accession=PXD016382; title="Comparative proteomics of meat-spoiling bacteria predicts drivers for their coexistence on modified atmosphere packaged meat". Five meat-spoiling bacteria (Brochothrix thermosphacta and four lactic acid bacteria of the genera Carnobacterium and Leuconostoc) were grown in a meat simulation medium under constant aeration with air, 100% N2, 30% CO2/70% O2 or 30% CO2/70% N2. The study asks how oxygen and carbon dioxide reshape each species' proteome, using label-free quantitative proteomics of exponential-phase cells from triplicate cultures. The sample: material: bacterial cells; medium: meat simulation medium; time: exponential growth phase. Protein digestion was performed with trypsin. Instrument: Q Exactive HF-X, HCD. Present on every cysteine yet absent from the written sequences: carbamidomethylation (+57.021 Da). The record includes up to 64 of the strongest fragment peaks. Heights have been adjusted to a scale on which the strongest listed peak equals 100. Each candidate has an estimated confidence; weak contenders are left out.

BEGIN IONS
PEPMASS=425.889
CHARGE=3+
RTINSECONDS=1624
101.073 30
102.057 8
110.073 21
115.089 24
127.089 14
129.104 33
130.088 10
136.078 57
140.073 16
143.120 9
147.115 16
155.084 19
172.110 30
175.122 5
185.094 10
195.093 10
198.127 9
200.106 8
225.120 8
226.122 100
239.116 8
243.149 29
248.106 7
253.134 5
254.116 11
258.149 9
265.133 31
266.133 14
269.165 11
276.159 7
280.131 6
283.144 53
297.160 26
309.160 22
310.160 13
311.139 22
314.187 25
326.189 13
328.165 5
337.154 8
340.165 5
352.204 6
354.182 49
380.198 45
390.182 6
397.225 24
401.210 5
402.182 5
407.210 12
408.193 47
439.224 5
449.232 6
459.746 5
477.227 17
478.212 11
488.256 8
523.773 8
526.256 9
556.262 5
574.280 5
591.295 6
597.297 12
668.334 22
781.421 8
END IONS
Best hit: QTAGHIAASYEK
Chance of being right: 0.99
Other contenders: none in contention
Mods: none
Molecular formula: C55H86N16O19
Calculated mass: 1274.6255 Da
Intensity explained: 34%
Bond coverage: 10 of 11
Precursor neutral mass: 1274.645 Da
Order not fixed by the main ion series: Q1-T2
Peak assignments: y1 147.115 | y2 276.159 | y3 439.224 | y4 526.256 | y5 597.297 | y6 668.334 | y7 781.421 | y8++ 459.746 | y9++ 488.256 | y10++ 523.773 | y1-H2O 129.104 | y1-NH3 130.088 | y2-H2O 258.149 | b3-H2O 283.144 | b4-H2O 340.165 | b5-H2O 477.227 | b5-NH3 478.212 | b5-H2O++ 239.116 | b6-NH3 591.295 | a1 101.073 | immonium E 102.057 | immonium H 110.073 | immonium Y 136.078